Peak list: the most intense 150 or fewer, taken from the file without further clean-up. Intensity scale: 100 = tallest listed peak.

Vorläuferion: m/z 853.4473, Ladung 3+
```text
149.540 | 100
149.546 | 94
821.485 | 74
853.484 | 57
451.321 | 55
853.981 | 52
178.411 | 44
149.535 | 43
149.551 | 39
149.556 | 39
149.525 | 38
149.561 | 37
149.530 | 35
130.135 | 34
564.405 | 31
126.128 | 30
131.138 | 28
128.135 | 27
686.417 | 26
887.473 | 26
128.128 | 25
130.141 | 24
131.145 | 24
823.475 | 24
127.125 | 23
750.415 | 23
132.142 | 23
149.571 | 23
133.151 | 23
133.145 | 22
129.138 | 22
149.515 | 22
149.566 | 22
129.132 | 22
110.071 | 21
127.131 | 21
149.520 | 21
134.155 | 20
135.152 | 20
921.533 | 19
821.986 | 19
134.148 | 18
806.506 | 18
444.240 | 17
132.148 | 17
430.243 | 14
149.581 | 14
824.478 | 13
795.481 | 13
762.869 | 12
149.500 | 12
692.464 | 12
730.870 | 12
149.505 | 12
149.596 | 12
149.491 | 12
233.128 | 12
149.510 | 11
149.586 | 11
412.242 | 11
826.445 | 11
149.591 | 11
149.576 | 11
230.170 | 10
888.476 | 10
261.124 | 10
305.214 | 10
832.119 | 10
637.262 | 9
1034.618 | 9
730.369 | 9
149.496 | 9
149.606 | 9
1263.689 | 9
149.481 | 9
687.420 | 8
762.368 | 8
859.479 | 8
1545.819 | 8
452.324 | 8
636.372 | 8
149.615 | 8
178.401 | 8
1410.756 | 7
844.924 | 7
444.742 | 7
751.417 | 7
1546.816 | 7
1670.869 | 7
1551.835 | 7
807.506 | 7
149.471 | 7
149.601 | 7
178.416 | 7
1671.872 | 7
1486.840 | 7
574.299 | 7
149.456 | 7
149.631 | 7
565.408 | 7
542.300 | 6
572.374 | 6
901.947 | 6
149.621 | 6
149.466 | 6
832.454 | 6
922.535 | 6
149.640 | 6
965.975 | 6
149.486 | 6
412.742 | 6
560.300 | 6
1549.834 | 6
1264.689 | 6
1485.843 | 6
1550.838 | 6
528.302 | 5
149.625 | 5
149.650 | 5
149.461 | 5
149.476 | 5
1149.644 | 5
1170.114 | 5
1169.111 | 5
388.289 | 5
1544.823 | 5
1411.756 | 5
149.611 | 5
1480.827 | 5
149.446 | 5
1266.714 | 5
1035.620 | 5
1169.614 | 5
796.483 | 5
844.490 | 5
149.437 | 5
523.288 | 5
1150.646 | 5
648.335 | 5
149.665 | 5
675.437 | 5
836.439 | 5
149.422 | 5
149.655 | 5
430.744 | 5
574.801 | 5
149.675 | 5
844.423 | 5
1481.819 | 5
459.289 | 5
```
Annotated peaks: 451.321 y1 | 564.405 y2 | 692.464 y3 | 806.506 y4 | 921.533 y5 | 1034.618 y6 | 1149.644 y7 | 1263.689 y8 | 1410.756 y9 | 1670.869 y11 | 523.288 b2 | 636.372 b3 | 750.415 b4 | 887.473 b5 | 444.240 b5++ | 574.299 b7++ | 762.368 b10++ | 675.437 y3-NH3 | 459.289 b2-CH4SO | 572.374 b3-CH4SO | 686.417 b4-CH4SO | 823.475 b5-CH4SO | 859.479 a5 | 110.071 Imm-H | 305.214 intact tag | 126.128 tag reporter | 127.125 tag reporter | 127.131 tag reporter | 128.128 tag reporter | 128.135 tag reporter | 129.132 tag reporter | 129.138 tag reporter | 130.135 tag reporter | 130.141 tag reporter | 131.138 tag reporter | 131.145 tag reporter | 132.142 tag reporter | 132.148 tag reporter | 133.145 tag reporter | 133.151 tag reporter | 134.148 tag reporter | 134.155 tag reporter | 135.152 tag reporter | 444.742 b5++ isotope | 452.324 y1 isotope | 565.408 y2 isotope | 574.801 b7++ isotope | 687.420 b4-CH4SO isotope | 751.417 b4 isotope | 762.869 b10++ isotope | 807.506 y4 isotope | 824.478 b5-CH4SO isotope | 888.476 b5 isotope | 922.535 y5 isotope | 1035.620 y6 isotope | 1150.646 y7 isotope | 1264.689 y8 isotope | 1411.756 y9 isotope | 1671.872 y11 isotope
Best candidate: [TMTpro]-M[Oxidation]ALNHPYFNDLDNQIK[TMTpro] isolated at M+1
Est. probability: 85%
Not ruled out: anything else - 15%
Mods: a TMTpro tag on the N-terminus, oxidation on M1 and a TMTpro tag on K16
Calculated mass: 2556.3292 Da
Matched intensity: 41%
Cleavages seen: 13 of 15
Source protein: Cyclin-dependent kinase 1 (CDK1, P06493)
Residues: 280-295
Residues the ladder does not order: M1-A2, P6-Y7

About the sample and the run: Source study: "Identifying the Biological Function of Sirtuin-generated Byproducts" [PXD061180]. The sample is from Homo sapiens. Sample conditions: strain: HCT116; material: cell lysate; extract: soluble fraction after 48-58 °C heat gradient; multiplexed treatments: water control, O-acetyl-ADP-ribose, ADP-ribose, nicotinamide, NAD, AMP (1 mM each). The proteins had been digested by trypsin. Fragmentation: HCD; instrument: Orbitrap Fusion Lumos.